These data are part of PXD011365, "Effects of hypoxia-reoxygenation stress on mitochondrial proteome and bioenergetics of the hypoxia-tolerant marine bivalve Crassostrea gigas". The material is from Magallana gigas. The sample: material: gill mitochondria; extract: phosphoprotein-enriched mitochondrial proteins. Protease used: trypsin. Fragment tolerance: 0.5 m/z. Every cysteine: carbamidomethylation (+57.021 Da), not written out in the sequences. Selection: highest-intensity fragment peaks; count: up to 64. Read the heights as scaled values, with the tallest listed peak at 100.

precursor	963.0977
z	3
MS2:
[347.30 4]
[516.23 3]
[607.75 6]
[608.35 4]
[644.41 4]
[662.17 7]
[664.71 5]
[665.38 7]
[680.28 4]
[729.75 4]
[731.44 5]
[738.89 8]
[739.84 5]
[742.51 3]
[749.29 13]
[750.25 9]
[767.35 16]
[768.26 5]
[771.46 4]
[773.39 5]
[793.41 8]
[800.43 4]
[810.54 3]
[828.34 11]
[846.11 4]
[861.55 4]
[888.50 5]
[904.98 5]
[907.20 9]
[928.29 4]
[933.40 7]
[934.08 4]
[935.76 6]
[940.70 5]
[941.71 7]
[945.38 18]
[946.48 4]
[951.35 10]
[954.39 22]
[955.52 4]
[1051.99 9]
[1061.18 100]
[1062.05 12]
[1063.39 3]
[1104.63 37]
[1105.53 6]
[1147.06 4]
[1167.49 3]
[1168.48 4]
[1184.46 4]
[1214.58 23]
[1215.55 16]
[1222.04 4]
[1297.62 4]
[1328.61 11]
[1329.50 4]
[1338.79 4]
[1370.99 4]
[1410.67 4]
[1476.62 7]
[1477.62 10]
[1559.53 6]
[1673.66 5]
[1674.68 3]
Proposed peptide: QTTDSFSPGTGSM[+15.9949]M[+15.9949]VNPYPDFFTSLK
Match confidence: strong, 90%
Mods: oxidation on M13 and oxidation on M14 | Calculated mass: 2886.2728 Da | Mass error: -0.5 ppm | Matched intensity: 61% | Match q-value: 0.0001 | Order not shown by the fragments: Q1-F6, P8-T10, M13-V15, P17-Y18, P19-D20, F22-T23, S24-K26
Marked peaks: 347.30 -> y(3); 516.23 -> b(5)-17; 607.75 -> y(10)^2; 662.17 -> b(6)-18; 680.28 -> b(6); 742.51 -> y(6); 749.29 -> b(7)-18; 767.35 -> b(7); 768.26 -> b(7)+i; 771.46 -> b(15)-18^2; 828.34 -> b(16)-18^2; 861.55 -> y(14)^2; 904.98 -> y(15)^2; 933.40 -> y(16)^2; 954.39 -> y(8); 955.52 -> y(8)+i; 1051.99 -> y(19)-18^2; 1061.18 -> y(19)^2; 1104.63 -> y(20)^2; 1147.06 -> b(21)^2; 1214.58 -> y(10); 1215.55 -> y(10)+i; 1328.61 -> y(11); 1410.67 -> y(12)-17; 1559.53 -> b(15); 1673.66 -> b(16); 1674.68 -> b(16)+i